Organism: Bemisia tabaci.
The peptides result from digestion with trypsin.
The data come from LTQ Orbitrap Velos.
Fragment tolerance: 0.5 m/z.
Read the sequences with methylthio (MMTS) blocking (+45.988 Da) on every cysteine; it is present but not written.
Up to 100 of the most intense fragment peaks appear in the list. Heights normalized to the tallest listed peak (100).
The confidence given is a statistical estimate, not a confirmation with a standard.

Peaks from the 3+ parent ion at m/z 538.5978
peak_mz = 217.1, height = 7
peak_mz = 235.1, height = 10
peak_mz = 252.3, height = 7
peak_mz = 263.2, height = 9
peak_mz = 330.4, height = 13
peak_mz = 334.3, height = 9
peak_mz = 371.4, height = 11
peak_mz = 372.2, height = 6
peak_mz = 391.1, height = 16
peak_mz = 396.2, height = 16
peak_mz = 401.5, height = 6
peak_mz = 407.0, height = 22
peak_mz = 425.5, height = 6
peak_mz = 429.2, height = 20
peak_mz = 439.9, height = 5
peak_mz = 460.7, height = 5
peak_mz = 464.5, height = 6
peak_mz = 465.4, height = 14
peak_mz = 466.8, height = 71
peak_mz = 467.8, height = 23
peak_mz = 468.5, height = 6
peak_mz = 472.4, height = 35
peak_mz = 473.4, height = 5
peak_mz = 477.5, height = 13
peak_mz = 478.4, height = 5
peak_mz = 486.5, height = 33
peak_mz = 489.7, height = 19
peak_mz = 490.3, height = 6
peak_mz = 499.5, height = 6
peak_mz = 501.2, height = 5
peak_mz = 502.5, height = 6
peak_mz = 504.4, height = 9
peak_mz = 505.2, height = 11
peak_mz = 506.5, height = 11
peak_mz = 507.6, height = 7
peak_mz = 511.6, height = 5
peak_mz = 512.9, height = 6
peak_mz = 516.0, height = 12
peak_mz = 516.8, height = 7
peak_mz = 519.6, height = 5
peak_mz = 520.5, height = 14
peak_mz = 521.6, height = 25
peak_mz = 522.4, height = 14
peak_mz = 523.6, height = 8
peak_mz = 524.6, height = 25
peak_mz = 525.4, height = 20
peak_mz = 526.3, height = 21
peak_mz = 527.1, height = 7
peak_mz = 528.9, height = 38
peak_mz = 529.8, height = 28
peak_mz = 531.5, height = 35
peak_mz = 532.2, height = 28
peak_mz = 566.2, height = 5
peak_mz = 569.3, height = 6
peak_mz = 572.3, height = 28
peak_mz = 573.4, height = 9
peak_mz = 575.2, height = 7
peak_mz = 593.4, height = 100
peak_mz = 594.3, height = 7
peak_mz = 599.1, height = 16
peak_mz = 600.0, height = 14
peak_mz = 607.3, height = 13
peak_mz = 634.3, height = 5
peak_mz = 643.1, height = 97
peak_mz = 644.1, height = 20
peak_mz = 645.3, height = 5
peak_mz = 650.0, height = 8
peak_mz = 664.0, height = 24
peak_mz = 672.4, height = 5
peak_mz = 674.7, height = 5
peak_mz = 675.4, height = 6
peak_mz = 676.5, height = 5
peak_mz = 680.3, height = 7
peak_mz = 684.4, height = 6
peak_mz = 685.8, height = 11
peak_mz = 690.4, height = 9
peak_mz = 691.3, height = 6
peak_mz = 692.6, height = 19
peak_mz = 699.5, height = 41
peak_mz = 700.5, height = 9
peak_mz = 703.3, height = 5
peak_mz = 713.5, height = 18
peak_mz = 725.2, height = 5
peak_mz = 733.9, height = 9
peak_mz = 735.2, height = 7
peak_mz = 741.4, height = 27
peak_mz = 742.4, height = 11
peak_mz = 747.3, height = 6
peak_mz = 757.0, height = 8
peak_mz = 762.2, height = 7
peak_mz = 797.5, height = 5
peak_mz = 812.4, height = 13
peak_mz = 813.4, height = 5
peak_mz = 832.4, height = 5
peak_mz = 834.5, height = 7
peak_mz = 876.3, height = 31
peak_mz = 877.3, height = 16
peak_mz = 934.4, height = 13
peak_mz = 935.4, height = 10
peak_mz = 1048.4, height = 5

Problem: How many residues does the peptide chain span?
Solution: A total of 14 residues.

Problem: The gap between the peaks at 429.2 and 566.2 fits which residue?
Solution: That is a gap of 137.0, so it matches histidine (H) (residue mass 137.1).

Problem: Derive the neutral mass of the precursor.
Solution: Neutral mass: 1612.772 Da; formula: (m/z − 1.00728) × 3.

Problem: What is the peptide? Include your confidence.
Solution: TDIVHNPGHAFSYR
Reliability: very high
Lower-ranked matches: -

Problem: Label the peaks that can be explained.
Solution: {"217.1": "b2", "429.2": "b4", "466.8": "y12 3+", "486.5": "b9 2+", "505.2": "y13 3+", "524.6": "y9 2+", "566.2": "b5", "572.3": "y4", "573.4": "y4 isotope", "593.4": "y10 2+", "643.1": "y5 or y11 2+", "680.3": "b6", "699.5": "y12 2+", "757.0": "y13 2+", "834.5": "b8", "934.4": "y8", "1048.4": "y9"}